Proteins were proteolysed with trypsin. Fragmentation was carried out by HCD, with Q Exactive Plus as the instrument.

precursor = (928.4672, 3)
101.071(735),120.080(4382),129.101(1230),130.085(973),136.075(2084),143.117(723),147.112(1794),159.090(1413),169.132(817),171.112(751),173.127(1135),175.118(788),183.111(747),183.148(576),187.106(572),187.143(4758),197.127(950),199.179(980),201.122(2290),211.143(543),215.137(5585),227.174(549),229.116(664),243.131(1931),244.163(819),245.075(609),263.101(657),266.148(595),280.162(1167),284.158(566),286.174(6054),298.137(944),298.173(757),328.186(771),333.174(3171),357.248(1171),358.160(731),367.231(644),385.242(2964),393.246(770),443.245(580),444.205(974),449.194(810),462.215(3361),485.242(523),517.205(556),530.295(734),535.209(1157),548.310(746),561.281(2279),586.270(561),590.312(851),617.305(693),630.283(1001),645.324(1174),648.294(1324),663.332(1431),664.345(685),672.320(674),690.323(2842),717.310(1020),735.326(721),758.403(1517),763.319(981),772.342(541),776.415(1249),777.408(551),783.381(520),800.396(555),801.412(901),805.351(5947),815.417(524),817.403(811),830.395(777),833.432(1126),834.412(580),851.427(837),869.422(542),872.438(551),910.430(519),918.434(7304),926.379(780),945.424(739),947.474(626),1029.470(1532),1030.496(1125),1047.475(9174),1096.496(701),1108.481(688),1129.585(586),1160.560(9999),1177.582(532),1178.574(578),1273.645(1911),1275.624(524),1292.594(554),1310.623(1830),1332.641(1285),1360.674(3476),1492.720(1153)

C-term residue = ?
That is lysine (K).

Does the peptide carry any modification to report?
No reportable modification.

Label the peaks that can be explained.
147.112: y1 +K
333.174: y3 +GE
462.215: y4 +E
561.281: y5 +V
690.323: y6 +E
805.351: y7 +D
918.434: y8 +I
1047.475: y9 +E
1160.560: y10 +I
1273.645: y11 +I
1360.674: y12 +S
215.137: b2 +TI
286.174: b3 +A
385.242: b4 +V
548.310: b5 +Y
663.332: b6 +D
776.415: b7 +L
833.432: b8 +G
947.474: b10 +GG
1310.623: b13 +TFD
129.101: y1-H2O
130.085: y1-NH3
444.205: y4-H2O
672.320: y6-H2O
1029.470: y9-H2O
197.127: b2-H2O
367.231: b4-H2O
530.295: b5-H2O
645.324: b6-H2O
758.403: b7-H2O
815.417: b8-H2O
872.438: b9-H2O
1177.582: b12-H2O
1292.594: b13-H2O
1492.720: b15-H2O
187.143: a2
357.248: a4
143.117: int. AV-CO
171.112: int. AV
173.127: int. IS-CO
183.111: int. IS-H2O
199.179: int. II-CO
201.122: int. IS
227.174: int. II
229.116: int. DL
243.131: int. IE
245.075: int. DE
263.101: int. FD
358.160: int. EID
443.245: int. SIIE
120.080: imm. F
136.075: imm. Y

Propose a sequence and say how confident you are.
TIAVYDLGGGTFDISIIEIDEVEGEK
Match confidence: 99%